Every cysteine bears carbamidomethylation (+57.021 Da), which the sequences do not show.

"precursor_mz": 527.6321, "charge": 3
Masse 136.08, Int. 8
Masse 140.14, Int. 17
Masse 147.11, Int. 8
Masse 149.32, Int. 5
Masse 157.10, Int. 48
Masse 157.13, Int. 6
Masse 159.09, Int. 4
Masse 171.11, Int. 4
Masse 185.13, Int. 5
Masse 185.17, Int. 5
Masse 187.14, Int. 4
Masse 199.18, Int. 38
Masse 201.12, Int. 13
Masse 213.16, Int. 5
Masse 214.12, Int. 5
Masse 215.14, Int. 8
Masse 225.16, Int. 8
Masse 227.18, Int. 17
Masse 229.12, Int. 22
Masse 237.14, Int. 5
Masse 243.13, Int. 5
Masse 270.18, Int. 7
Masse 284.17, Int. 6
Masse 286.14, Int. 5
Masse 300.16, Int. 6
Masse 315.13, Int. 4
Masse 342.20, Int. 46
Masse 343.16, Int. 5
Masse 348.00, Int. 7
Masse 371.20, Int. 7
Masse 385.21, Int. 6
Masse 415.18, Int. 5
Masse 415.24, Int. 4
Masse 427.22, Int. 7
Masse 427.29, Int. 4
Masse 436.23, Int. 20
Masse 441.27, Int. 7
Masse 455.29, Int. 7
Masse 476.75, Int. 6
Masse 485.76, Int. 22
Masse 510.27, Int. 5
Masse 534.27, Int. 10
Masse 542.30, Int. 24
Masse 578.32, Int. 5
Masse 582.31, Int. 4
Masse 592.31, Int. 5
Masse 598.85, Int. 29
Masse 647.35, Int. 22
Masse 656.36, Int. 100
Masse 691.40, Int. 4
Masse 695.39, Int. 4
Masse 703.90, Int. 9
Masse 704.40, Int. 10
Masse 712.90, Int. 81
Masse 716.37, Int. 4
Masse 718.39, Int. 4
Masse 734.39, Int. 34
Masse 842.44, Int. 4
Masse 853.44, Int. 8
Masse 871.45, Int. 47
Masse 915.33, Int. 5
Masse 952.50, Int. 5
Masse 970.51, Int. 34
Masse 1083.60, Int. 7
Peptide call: (carb)-LLDLIVHSLYSHK (confidence 85%)
Mods: carbamylation on the N-terminus
Molecular formula: C73H117N19O20
Monoisotopic mass: 1579.8722 Da
Mass error: +1.4 ppm
Bonds covered: 12 of 12
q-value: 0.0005
Measured neutral mass: 1579.874 Da
Peaks accounted for:
  136.08 imm. Y
  147.11 y1
  157.10 b1
  185.17 IV-CO internal
  199.18 LI-CO internal
  201.12 SL internal
  213.16 IV internal
  227.18 LI internal
  229.12 LD internal
  237.14 VH internal
  270.18 b2
  284.17 y2
  342.20 LDL internal
  371.20 y3
  385.21 b3
  427.22 y7-H2O++
  436.23 y7++
  441.27 DLIV internal
  455.29 LDLI internal
  476.75 y8-H2O++
  485.76 y8++
  534.27 y4
  542.30 y9++
  598.85 y10++
  647.35 y5
  656.36 y11++
  703.90 y12-H2O++
  704.40 y12-H2O++ M+1
  712.90 y12++
  716.37 y6-H2O
  734.39 y6
  853.44 y7-H2O
  871.45 y7
  952.50 y8-H2O
  970.51 y8
  1083.60 y9

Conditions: The sample material stems from Arabidopsis thaliana. Total protein from 11-day-old whole seedlings, chloroform-methanol precipitation, urea lysis, DTT/iodoacetamide, overnight tryptic digestion, C18 desalting; label-free LC-MS/MS on an Orbitrap Fusion Lumos. Recorded for this sample: material: whole seedlings; time: 11 days old. Cleaved with trypsin. For these measurements the instrument was Orbitrap Fusion Lumos and fragmentation was done by HCD.